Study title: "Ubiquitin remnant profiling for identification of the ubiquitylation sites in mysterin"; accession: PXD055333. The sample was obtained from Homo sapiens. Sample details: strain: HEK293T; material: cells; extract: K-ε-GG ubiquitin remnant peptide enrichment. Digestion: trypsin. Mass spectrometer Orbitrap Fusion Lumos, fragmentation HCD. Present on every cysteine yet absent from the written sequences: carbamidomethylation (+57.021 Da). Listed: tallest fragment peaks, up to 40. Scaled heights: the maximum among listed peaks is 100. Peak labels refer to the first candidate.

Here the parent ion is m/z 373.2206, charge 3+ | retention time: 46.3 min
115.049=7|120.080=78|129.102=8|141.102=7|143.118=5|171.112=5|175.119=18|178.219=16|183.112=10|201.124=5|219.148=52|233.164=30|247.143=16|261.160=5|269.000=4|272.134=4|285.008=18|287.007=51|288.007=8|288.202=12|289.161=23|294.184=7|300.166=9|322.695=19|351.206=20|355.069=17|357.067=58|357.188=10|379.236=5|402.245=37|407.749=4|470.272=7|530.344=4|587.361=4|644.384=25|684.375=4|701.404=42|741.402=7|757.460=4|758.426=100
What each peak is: 115.05 -> int. GG, 120.08 -> imm(F), 143.12 -> int. IG-CO, 171.11 -> int. IG, 175.12 -> y1, 219.15 -> a2, 233.16 -> int. FI-CO, 247.14 -> b2, 261.16 -> int. FI, 272.13 -> y2-NH3, 289.16 -> y2, 300.17 -> int. GK(gg), 322.70 -> y4^2, 351.21 -> y5^2, 357.19 -> int. GGK(gg), 402.25 -> y3, 470.27 -> int. K(gg)IN, 644.38 -> y4, 684.38 -> y5-NH3, 701.40 -> y5, 741.40 -> y6-NH3, 758.43 -> y6
Likeliest peptide: VFIGGK(gg)INR
Confidence in the match: very strong
Other possibilities: none in contention
Mods: a diglycine remnant of ubiquitin on K6
Molecular formula: C50H84N16O13
Monoisotopic mass: 1116.6404 Da
Mass error: -0.4 ppm
Intensity explained: 68%
Protein match: Solute carrier family 12 member 2 (SLC12A2, P55011)
Residues whose order the peaks leave open: V1-F2